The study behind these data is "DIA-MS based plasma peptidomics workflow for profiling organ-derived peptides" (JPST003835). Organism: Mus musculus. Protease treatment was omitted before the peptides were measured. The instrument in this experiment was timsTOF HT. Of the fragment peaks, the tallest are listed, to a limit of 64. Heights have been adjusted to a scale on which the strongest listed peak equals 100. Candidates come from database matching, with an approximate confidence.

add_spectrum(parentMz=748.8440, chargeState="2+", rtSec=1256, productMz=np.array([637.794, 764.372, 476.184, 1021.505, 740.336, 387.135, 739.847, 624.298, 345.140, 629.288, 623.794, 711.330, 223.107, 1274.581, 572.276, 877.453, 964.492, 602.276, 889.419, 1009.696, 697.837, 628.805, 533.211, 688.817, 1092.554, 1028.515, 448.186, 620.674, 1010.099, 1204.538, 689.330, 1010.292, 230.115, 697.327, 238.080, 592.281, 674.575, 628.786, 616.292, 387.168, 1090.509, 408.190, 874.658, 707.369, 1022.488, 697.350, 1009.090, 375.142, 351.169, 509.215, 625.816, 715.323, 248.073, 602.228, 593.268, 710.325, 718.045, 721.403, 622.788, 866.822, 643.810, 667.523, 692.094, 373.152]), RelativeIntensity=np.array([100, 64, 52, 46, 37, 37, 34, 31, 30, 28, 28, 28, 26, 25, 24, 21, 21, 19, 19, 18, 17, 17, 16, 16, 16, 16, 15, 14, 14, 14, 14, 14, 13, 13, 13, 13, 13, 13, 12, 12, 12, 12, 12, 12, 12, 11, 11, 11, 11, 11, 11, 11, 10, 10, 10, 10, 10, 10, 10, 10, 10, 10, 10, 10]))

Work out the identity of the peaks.
y2 at 223.11; y4 at 351.17; y5 at 408.19; y8 at 764.37; y9 at 877.45; y10 at 964.49; y11 at 1021.51; y12 at 1092.55; y14 2+ at 625.82; b5 at 476.18; b6 at 533.21; b9 at 889.42; b13 2+ at 602.28; b14 at 1274.58; b14 2+ at 637.79; b15 2+ at 711.33; b4-H2O at 387.14; b7-H2O at 602.23; b13-H2O 2+ at 593.27; b14-H2O 2+ at 628.79; b14-NH3 2+ at 629.29; a5 at 448.19; parent-H2O 2+ at 739.85; parent-NH3 2+ at 740.34; internal-TGA at 230.12; internal-DTGA at 345.14

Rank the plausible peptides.
MDTGAGSIREAGGAFG
Certainty: confident

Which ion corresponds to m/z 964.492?
Assignment for m/z 964.492: y10, i.e. the last 10 residues (SIREAGGAFG), charge 1+.

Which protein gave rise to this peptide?
ATPase inhibitor, mitochondrial (Atp5if1, O35143), residues 33 to 48.

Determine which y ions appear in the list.
y2, y4, y5, y8, y9, y10, y11, y12 and y14.

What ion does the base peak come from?
The annotation at m/z 637.794 is b14 2+, which stands for the first 14 residues (MDTGAGSIREAGGA), charge 2+.